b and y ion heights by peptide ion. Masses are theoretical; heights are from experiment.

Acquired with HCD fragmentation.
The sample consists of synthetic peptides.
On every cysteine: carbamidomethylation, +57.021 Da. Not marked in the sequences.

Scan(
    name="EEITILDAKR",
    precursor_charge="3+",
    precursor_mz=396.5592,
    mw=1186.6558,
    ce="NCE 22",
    peakList=[(816.494,2,"y7"),(715.446,4,"y6"),(602.362,26,"y5"),(529.814,2,"y9^2+"),(489.278,14,"y4"),(465.293,40,"y8^2+"),(408.751,100,"y7^2+"),(374.251,4,"y3"),(358.227,35,"y6^2+"),(301.685,28,"y5^2+"),(259.092,4,"b2"),(245.143,4,"y4^2+"),(187.629,10,"y3^2+"),(175.119,2,"y1")]
)

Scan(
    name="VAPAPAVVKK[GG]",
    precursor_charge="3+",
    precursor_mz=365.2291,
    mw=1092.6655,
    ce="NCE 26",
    peakList=[(826.515,10,"y7"),(755.477,61,"y6"),(658.425,16,"y5"),(587.388,22,"y4"),(507.293,10,"b6"),(497.806,4,"y9^2+"),(488.319,35,"y3"),(462.287,15,"y8^2+"),(436.255,17,"b5"),(413.761,9,"y7^2+"),(389.251,25,"y2"),(378.242,100,"y6^2+"),(339.203,12,"b4"),(294.197,2,"y4^2+"),(268.166,10,"b3"),(244.663,4,"y3^2+"),(171.113,32,"b2")]
)

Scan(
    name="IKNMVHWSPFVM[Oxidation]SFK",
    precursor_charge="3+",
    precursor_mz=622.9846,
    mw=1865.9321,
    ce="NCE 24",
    peakList=[(1144.550,7,"y9"),(996.508,4,"b8"),(958.470,22,"y8"),(877.431,30,"y14^2+"),(871.438,41,"y7"),(813.384,100,"y13^2+"),(756.362,7,"y12^2+"),(723.397,11,"b6"),(690.842,4,"y11^2+"),(641.308,11,"y10^2+"),(572.778,7,"y9^2+"),(498.758,33,"b8^2+"),(455.242,11,"b7^2+"),(436.223,19,"y7^2+"),(362.202,7,"b6^2+"),(242.186,15,"b2")]
)

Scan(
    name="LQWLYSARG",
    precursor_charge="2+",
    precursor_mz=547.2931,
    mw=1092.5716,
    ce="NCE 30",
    peakList=[(980.495,2,"y8"),(852.436,100,"y7"),(666.357,33,"y6"),(553.273,39,"y5"),(541.313,2,"b4"),(428.229,11,"b3"),(426.722,1,"y7^2+"),(390.210,14,"y4"),(303.178,3,"y3"),(242.150,49,"b2")]
)

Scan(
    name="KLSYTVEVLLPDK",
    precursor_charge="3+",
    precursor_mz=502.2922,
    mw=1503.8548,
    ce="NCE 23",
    peakList=[(1033.593,14,"b9"),(920.509,40,"b8"),(912.540,3,"y8"),(821.440,76,"b7"),(813.472,59,"y7"),(692.398,57,"b6"),(684.429,59,"y6"),(593.329,55,"b5"),(585.361,87,"y5"),(573.842,1,"b10^2+"),(517.300,7,"b9^2+"),(492.282,8,"b4"),(472.277,72,"y4"),(460.758,15,"b8^2+"),(456.774,4,"y8^2+"),(411.224,21,"b7^2+"),(407.239,7,"y7^2+"),(359.193,100,"y3"),(346.703,3,"b6^2+"),(342.718,15,"y6^2+"),(293.184,10,"y5^2+"),(262.140,3,"y2"),(242.186,1,"b2"),(236.642,2,"y4^2+"),(147.113,4,"y1")]
)

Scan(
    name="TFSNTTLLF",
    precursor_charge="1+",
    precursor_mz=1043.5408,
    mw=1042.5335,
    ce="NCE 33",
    peakList=[(765.378,27,"b7"),(652.294,27,"b6"),(551.246,81,"b5"),(450.198,84,"b4"),(336.155,63,"b3"),(279.170,39,"y2"),(249.123,100,"b2")]
)

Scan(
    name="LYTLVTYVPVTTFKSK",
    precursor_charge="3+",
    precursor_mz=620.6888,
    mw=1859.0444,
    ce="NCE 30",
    peakList=[(1369.773,4,"y12"),(1270.704,12,"y11"),(1169.656,8,"y10"),(1006.593,12,"y9"),(907.525,100,"y8"),(873.987,2,"y15^2+"),(810.472,6,"y7"),(792.456,7,"y14^2+"),(741.932,2,"y13^2+"),(711.404,21,"y6"),(691.403,3,"b6"),(685.390,8,"y12^2+"),(635.856,5,"y11^2+"),(610.356,6,"y5"),(509.308,4,"y4"),(503.800,5,"y9^2+"),(491.286,1,"b4"),(454.266,34,"y8^2+"),(378.202,13,"b3"),(362.240,4,"y3"),(277.155,18,"b2"),(234.145,3,"y2"),(147.113,3,"y1")]
)

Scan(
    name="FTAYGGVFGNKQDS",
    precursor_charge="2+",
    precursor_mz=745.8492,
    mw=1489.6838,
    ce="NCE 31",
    peakList=[(1343.623,7,"y13"),(1270.621,6,"b12"),(1242.575,44,"y12"),(1171.538,50,"y11"),(1008.474,100,"y10"),(951.453,44,"y9"),(894.432,20,"y8"),(843.404,7,"b8"),(795.363,94,"y7"),(696.335,13,"b7"),(693.328,9,"b13^2+"),(672.315,6,"y13^2+"),(648.295,61,"y6"),(621.791,6,"y12^2+"),(597.267,7,"b6"),(591.273,22,"y5"),(586.273,9,"y11^2+"),(540.245,6,"b5"),(483.224,7,"b4"),(477.230,37,"y4"),(398.185,4,"y7^2+"),(320.160,35,"b3"),(249.123,69,"b2"),(221.077,13,"y2"),(106.050,9,"y1")]
)

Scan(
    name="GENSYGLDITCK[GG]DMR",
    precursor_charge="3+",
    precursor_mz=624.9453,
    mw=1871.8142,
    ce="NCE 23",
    peakList=[(1322.619,4,"y10"),(1152.514,11,"y8"),(1037.487,6,"y7"),(924.403,31,"y6"),(843.882,100,"y13^2+"),(823.355,14,"y5"),(786.861,51,"y12^2+"),(743.345,79,"y11^2+"),(663.324,10,"y4"),(661.813,90,"y10^2+"),(633.302,9,"y9^2+"),(576.760,16,"y8^2+"),(551.210,4,"b5"),(519.247,8,"y7^2+"),(462.705,12,"y6^2+"),(421.186,5,"y3"),(412.181,6,"y5^2+"),(388.146,14,"b4"),(306.159,21,"y2"),(301.114,9,"b3"),(187.071,42,"b2"),(175.119,8,"y1")]
)

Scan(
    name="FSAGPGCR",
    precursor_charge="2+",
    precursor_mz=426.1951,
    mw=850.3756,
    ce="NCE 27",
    peakList=[(704.314,56,"y7"),(617.282,100,"y6"),(546.245,62,"y5"),(489.224,39,"y4"),(392.171,4,"y3"),(363.166,3,"b4"),(352.661,2,"y7^2+"),(309.145,6,"y6^2+"),(306.145,1,"b3"),(273.626,10,"y5^2+"),(245.116,23,"y4^2+"),(235.108,27,"b2"),(175.119,3,"y1")]
)

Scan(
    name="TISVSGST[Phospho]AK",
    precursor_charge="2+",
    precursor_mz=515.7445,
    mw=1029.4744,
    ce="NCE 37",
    peakList=[(816.350,94,"y8"),(729.318,18,"y7"),(630.249,64,"y6"),(543.217,19,"y5"),(302.171,19,"b3"),(218.150,25,"y2"),(215.139,100,"b2"),(147.113,39,"y1")]
)

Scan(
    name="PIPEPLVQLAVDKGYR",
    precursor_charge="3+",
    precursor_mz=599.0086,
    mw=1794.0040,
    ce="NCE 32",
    peakList=[(1358.779,9,"y12"),(1261.726,2,"y11"),(1148.642,9,"y10"),(1049.574,17,"y9"),(921.515,12,"y8"),(849.483,2,"y15^2+"),(808.431,18,"y7"),(792.941,45,"y14^2+"),(744.414,6,"y13^2+"),(737.394,9,"y6"),(679.893,100,"y12^2+"),(647.376,2,"b6"),(638.326,8,"y5"),(631.367,4,"y11^2+"),(574.825,9,"y10^2+"),(525.291,3,"y9^2+"),(523.299,16,"y4"),(437.239,7,"b4"),(404.719,1,"y7^2+"),(395.204,4,"y3"),(211.144,31,"b2"),(175.119,2,"y1")]
)